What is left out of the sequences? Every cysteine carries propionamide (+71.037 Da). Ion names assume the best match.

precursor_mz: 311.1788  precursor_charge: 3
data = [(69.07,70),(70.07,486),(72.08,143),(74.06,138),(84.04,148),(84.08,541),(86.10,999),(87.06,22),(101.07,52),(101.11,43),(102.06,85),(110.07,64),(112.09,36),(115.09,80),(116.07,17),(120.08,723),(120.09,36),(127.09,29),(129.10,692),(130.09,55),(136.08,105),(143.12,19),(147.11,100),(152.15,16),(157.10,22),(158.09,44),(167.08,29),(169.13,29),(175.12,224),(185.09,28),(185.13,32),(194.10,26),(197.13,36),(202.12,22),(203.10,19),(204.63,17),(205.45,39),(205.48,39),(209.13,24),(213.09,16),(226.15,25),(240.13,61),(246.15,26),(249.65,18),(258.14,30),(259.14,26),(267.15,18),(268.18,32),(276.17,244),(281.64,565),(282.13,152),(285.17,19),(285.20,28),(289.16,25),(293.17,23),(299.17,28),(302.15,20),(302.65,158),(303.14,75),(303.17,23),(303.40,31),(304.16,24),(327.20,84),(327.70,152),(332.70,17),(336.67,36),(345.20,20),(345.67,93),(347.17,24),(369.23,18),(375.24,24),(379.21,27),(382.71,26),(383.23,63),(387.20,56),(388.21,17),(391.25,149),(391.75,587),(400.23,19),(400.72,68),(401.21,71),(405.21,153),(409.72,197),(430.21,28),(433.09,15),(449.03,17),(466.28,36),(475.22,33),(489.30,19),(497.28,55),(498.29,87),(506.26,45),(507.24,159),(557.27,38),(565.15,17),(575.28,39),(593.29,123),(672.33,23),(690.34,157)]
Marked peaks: 175.12 -> y1 +R; 276.17 -> y2 +T; 405.21 -> y3 +E; 506.26 -> y4 +T; 593.29 -> y5 +S; 690.34 -> y6 +P; 345.67 -> y6^2+; 409.72 -> y7^2+ +K; 379.21 -> b7^2+; 158.09 -> y1-NH3; 259.14 -> y2-NH3; 387.20 -> y3-H2O; 194.10 -> y3-H2O^2+; 575.28 -> y5-H2O; 672.33 -> y6-H2O; 336.67 -> y6-H2O^2+; 400.72 -> y7-H2O^2+; 401.21 -> y7-NH3^2+; 204.63 -> b4-H2O^2+; 70.07 -> imm P; 74.06 -> imm T; 84.04 -> imm E-H2O; 84.08 -> imm K-NH3; 86.10 -> imm L/I; 101.11 -> imm K; 102.06 -> imm E; 112.09 -> imm R-NH3
ID: IKPSTETR, probability 99%
Modifications: none
Explained intensity: 42%
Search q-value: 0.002
Protein: Serum response factor-binding protein 1 (SRFBP1, Q8NEF9)

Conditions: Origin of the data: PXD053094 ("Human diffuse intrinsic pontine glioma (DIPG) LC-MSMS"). Sample organism: Homo sapiens. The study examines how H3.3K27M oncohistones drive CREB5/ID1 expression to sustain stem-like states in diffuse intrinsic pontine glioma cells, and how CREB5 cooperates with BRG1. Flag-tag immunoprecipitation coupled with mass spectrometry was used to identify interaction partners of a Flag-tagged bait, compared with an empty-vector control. Recorded for this sample: material: anti-Flag immunoprecipitate from whole-cell lysate; extract: Flag affinity pull-down, SDS-PAGE gel bands. Protein cleavage by trypsin. MS instrument: Q Exactive HF | fragmentation: HCD.